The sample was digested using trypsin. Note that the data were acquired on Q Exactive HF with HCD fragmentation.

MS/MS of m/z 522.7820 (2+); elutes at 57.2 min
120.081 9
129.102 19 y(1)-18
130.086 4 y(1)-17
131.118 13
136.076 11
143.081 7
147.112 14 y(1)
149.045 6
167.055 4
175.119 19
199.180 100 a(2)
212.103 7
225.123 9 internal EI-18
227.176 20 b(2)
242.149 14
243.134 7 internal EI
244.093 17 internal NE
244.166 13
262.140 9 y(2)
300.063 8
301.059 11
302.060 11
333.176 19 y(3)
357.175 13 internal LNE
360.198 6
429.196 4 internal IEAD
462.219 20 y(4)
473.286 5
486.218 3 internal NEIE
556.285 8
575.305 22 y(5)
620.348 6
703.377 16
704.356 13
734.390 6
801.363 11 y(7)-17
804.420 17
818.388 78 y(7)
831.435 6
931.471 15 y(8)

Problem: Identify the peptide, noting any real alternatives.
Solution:
1. LLNEIEADK (0.99)

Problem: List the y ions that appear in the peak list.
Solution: y1, y2, y3, y4, y5, y7 and y8.

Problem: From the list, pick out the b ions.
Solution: b2.

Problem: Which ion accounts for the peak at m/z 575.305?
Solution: The ion y(5) accounts for m/z 575.305: the last 5 residues (IEADK), charge 1+.